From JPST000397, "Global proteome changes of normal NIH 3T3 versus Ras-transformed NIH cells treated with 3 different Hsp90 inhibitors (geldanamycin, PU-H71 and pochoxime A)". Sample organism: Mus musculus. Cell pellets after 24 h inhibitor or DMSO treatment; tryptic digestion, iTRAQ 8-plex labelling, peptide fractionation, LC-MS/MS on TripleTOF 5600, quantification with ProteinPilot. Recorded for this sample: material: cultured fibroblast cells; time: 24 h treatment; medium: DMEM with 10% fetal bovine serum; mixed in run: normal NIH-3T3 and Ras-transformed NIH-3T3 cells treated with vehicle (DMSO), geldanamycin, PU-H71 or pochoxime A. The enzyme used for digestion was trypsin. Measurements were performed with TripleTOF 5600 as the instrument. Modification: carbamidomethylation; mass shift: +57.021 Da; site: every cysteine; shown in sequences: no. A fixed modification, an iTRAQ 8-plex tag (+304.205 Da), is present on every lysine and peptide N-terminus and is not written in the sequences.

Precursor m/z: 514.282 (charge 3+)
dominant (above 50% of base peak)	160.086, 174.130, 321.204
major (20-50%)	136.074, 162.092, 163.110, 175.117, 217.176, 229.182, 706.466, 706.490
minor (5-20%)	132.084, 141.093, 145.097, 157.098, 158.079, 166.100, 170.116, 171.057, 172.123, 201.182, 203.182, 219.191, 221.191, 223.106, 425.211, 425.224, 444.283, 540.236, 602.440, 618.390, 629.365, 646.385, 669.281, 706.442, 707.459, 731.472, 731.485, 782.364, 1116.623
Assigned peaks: [(175.117, "y1 +R"), (425.211, "y3 +SY"), (540.236, "y4 +D"), (669.281, "y5 +E"), (782.364, "y6 +L"), (646.385, "b3 +RAN"), (1116.623, "b7"), (629.365, "b3-NH3"), (618.390, "a3"), (136.074, "immonium Y")]
Best match: RANILEDSYR (very strong, 99%)
Monoisotopic mass: 1539.8312 Da; Share of listed intensity explained: 18%; Bonds covered: 6 of 9; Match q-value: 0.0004; Protein: E3 ubiquitin-protein ligase NEDD4 (Nedd4, P46935); Protein positions: 536-545; Taxon: Mus musculus; Neutral mass: 1539.824 Da; Order not fixed by the main ion series: R1-N3, S8-Y9